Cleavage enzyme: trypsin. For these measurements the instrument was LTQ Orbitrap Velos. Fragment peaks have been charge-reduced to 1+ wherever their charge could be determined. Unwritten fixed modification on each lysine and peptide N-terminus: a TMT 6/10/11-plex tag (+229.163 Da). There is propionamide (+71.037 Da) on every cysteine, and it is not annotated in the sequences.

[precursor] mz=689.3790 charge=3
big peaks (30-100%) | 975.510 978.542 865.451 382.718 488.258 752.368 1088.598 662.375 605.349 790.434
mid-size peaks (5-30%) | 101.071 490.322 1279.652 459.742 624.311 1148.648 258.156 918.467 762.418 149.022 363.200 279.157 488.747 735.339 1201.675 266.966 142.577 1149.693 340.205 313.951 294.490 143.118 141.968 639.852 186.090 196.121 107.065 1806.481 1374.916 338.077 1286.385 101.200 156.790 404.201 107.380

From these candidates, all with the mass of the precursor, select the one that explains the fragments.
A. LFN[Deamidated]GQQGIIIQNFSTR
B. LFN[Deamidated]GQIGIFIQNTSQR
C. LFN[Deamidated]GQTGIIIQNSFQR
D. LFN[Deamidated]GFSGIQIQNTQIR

A fits best. Totals of matched b and y ions: 13 for A, 4 for B, 4 for C and 3 for D.

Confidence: 0.99
Peak assignments: 363.200 -> y3 | 624.311 -> y5 | 752.368 -> y6 | 865.451 -> y7 | 978.542 -> y8 | 1148.648 -> y10 | 490.322 -> b2 | 605.349 -> b3 | 662.375 -> b4 | 790.434 -> b5 | 975.510 -> b7 | 1088.598 -> b8 | 1201.675 -> b9 | 258.156 -> y2-H2O | 735.339 -> y6-NH3 | 186.090 -> int(GQ) | 101.071 -> immonium Q